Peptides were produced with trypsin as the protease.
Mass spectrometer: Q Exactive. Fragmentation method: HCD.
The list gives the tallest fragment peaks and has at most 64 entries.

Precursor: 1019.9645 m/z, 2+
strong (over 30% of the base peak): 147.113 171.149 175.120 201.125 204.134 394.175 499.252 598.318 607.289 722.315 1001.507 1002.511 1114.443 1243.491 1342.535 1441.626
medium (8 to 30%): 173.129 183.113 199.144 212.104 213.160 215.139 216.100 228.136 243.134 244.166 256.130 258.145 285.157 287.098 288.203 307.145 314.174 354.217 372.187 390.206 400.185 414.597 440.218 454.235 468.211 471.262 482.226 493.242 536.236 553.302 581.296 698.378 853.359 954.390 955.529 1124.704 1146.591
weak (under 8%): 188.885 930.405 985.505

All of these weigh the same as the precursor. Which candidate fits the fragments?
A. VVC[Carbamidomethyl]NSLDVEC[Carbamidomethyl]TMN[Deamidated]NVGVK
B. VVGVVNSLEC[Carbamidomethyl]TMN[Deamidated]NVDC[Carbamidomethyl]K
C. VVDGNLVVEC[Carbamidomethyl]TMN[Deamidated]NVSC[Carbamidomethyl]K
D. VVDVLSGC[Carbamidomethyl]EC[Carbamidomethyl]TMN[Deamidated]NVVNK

Candidate C. Matched fragment ions of the b and y series: 2 for A, 3 for B, 15 for C and 3 for D.

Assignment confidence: fairly high, 90%
Close rivals: VVDGNLVVEC[Carbamidomethyl]TMNN[Deamidated]VSC[Carbamidomethyl]K, very low, 5%
Interpreted peaks for the first candidate:
147.113 → y1+
171.149 → a2+
199.144 → b2+
213.160 → LV internal
228.136 → NL internal
285.157 → GNL internal
287.098 → DGN internal
307.145 → y2+
314.174 → b3+
394.175 → y3+
400.185 → DGNL internal
468.211 → b5-NH3+
493.242 → y4+
581.296 → b6-NH3+
598.318 → b6+
607.289 → y5+
722.315 → y6+
853.359 → y7+
954.390 → y8+
1114.443 → y9+
1243.491 → y10+
1342.535 → y11+
1441.626 → y12+